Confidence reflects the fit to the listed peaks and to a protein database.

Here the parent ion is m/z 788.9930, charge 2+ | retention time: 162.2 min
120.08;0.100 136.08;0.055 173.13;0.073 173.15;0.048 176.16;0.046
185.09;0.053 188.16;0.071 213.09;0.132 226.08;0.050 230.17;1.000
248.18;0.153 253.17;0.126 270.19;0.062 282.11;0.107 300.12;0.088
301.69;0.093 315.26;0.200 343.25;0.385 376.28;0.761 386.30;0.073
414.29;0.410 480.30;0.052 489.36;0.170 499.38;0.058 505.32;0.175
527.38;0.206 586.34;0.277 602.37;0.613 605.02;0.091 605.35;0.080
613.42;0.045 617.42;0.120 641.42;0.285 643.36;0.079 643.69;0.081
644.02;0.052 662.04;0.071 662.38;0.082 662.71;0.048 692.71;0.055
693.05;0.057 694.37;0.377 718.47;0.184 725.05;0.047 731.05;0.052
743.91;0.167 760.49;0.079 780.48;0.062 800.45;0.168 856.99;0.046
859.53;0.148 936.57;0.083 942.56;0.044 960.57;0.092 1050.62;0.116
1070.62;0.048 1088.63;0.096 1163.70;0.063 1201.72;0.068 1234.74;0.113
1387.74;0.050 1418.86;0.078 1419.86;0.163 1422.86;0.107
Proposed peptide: (tmt)-LALNFATQIK(tmt), probability 99%
PTMs: a TMT 6/10/11-plex tag on the N-terminus and a TMT 6/10/11-plex tag on K10 | Theoretical neutral mass: 1575.9754 Da | Intensity explained: 53% | Bond coverage: 8 of 9 | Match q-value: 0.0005 | Taxon: Homo sapiens
Marked peaks:
tag ion	230.17
y1	376.28
b2	414.29
b1	343.25
b4	641.42
b3	527.38
a1	315.26
y4	718.47
y2	489.36
b6	859.53
y3	617.42
y7	1050.62
y9	1234.74
Imm-F	120.08
b8	1088.63
b7	960.57
y6	936.57
a2	386.30
b9	1201.72
y8	1163.70
precursor-NH3²⁺	780.48
a3	499.38
b8-H2O	1070.62
a4	613.42
b7-H2O	942.56

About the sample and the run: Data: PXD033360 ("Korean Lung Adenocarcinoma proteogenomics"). The sample analysed here came from Homo sapiens. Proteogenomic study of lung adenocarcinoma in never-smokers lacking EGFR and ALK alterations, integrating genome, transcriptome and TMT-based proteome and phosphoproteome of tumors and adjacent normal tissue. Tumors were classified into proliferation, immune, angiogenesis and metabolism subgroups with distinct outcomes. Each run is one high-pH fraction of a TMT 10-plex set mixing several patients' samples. Experimental condition: material: lung tissue; clinical group: never-smoker lung adenocarcinoma without EGFR or ALK alteration; extract: tryptic peptides, high-pH reversed-phase fraction, global proteome; fraction: 7. The protease used was trypsin. The fragmentation method was HCD, and the measurements were made on Q Exactive.